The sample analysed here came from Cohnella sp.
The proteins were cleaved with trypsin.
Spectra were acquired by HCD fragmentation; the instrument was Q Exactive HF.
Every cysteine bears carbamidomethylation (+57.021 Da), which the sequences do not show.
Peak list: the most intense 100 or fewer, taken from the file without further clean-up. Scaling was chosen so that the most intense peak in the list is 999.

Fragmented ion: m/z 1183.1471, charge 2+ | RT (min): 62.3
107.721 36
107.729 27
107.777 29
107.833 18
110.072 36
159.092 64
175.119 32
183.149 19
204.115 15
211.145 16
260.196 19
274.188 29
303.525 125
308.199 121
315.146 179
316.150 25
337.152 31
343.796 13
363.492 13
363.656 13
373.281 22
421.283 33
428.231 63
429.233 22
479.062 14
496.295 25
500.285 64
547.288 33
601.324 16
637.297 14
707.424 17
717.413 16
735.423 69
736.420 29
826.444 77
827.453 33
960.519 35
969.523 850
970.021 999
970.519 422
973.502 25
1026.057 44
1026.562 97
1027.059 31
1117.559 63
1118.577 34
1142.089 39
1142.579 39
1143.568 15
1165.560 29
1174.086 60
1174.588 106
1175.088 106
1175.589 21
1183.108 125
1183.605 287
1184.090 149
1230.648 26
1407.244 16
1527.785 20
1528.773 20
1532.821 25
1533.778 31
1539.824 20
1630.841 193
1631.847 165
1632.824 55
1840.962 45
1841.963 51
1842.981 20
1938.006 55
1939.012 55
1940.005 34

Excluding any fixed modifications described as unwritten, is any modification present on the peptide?
Nope.

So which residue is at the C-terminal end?
R, arginine.

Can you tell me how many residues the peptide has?
Residue count: 21.

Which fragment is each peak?
175.119 [y1], 274.188 [y2], 500.285 [y4], 601.324 [y5], 826.444 [y7], 973.502 [y8], 1117.559 [y10], 1230.648 [y11], 1533.778 [y14], 1630.841 [y15], 1840.962 [y17], 1938.006 [y18], 969.523 [y18(2+)], 1026.057 [y19(2+)], 315.146 [b2], 428.231 [b3], 735.423 [b6], 1539.824 [b14], 960.519 [y18-18(2+)], 717.413 [b6-18], 1118.577 [b10-17], 707.424 [a6], 183.149 [int. LP-28], 211.145 [int. LP], 308.199 [int. LPP], 421.283 [int. LPPL], 159.092 [imm(W)], 316.150 [b2 iso1], 429.233 [b3 iso1], 736.420 [b6 iso1], 827.453 [y7 iso1], 970.021 [y18(2+) iso1], 970.519 [y18(2+) iso2], 1026.562 [y19(2+) iso1], 1027.059 [y19(2+) iso2], 1631.847 [y15 iso1], 1841.963 [y17 iso1], 1842.981 [y17 iso2], 1939.012 [y18 iso1], 1940.005 [y18 iso2]

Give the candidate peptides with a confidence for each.
WQLPPLPTTTIGSFPQTPEVR [fairly confident]